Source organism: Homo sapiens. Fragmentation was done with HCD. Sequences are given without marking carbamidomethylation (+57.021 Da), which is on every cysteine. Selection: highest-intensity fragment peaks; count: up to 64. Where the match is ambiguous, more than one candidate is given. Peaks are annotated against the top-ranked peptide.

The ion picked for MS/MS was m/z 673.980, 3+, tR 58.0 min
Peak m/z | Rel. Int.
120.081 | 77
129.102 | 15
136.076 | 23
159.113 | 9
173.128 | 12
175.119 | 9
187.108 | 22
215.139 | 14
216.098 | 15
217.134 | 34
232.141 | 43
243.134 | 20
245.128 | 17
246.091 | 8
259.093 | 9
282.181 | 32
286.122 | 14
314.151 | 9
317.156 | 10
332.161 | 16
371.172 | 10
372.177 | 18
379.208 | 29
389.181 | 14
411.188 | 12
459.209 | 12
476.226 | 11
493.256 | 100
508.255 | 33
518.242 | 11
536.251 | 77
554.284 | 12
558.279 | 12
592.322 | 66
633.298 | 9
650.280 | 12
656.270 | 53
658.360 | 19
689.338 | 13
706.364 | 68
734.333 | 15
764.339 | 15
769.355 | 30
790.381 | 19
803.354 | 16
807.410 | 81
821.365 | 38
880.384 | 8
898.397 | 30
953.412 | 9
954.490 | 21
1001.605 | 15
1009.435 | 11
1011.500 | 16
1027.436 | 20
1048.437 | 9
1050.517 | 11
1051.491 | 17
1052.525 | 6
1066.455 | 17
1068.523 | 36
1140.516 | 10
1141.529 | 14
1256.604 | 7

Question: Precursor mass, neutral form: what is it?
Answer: Take the m/z, subtract 1.00728, multiply what remains by 3, and you get 2018.918 Da.

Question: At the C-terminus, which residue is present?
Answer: R, arginine.

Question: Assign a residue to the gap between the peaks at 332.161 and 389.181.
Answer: The match is glycine (G): gap 57.020, residue mass 57.021.

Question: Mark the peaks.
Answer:
- immonium F, 120.08
- y1, 175.12
- int. TN, 216.10
- a2, 217.13
- y2, 232.14
- b2, 245.13
- int. GMG, 246.09
- int. PMG, 286.12
- b3-H2O, 314.15
- b3, 332.16
- b4-H2O, 371.17
- y3, 379.21
- b4, 389.18
- y4-NH3, 476.23
- y4, 493.26
- a5, 508.26
- b5-H2O, 518.24
- b5, 536.25
- y5, 592.32
- b6, 633.30
- y6-NH3, 689.34
- y6, 706.36
- y14-NH3^2+, 734.33
- b7, 764.34
- y7-NH3, 790.38
- b8-H2O, 803.35
- y7, 807.41
- b8, 821.37
- y8, 954.49
- b10, 1009.44
- y9, 1011.50
- b11-H2O, 1048.44
- y10-H2O, 1050.52
- y10-NH3, 1051.49
- b11, 1066.46
- y10, 1068.52

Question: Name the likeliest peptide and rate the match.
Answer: PFSGFPMGMGGFTNVNFGR (firm, 99%)

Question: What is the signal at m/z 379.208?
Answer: The ion at m/z 379.208 is y3, corresponding to the last 3 residues (FGR), charge 1+.

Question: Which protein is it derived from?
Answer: DnaJ homolog subfamily B member 1 (DNAJB1, P25685), residues 130 to 148.